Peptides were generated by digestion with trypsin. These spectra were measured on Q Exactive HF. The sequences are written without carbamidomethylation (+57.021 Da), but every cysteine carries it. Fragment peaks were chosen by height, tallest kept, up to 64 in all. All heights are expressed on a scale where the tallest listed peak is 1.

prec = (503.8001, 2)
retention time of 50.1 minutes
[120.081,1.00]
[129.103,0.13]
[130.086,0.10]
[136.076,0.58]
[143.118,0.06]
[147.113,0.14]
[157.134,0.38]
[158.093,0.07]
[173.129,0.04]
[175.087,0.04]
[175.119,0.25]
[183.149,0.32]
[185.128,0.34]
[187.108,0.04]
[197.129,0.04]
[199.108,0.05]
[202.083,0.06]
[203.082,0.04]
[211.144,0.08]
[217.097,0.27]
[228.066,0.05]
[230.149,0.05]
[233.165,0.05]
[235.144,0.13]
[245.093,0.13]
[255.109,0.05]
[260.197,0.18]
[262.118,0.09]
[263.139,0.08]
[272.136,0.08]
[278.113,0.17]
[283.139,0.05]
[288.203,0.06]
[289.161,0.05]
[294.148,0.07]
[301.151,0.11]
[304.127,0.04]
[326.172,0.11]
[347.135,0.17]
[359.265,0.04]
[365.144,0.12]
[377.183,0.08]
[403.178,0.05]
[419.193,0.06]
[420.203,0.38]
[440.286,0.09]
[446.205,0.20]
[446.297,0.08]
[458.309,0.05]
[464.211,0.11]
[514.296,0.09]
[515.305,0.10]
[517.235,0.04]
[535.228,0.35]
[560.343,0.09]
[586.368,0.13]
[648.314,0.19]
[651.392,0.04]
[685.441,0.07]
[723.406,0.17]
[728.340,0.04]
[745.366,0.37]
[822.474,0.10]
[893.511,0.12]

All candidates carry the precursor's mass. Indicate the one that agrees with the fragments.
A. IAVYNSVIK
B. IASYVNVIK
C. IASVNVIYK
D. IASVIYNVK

Best fit: A
b and y ions with a match: 9 for A, 6 for B, 4 for C and 4 for D.

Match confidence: secure, 99%
Ions assigned: 136.076 is immonium Y | 157.134 is a(2) | 185.128 is b(2) | 260.197 is y(2) | 723.406 is y(6) | 347.135 is YNS-H2O internal | 147.113 is y(1) | 129.103 is y(1)-H2O | 893.511 is y(8) | 365.144 is YNS internal | 301.151 is NSV internal | 464.211 is VYNS internal | 130.086 is y(1)-NH3 | 822.474 is y(7) | 560.343 is y(5) | 446.297 is y(4) | 377.183 is VYN internal | 283.139 is NSV-H2O internal | 359.265 is y(3)
Probable second peptide in the scan: FNPIDMNR (2+, m/z 503.74): 175.119 is y(1) | 262.118 is b(2) | 289.161 is y(2) | 420.203 is y(3) | 535.228 is y(4) | 648.314 is y(5) | 745.366 is y(6)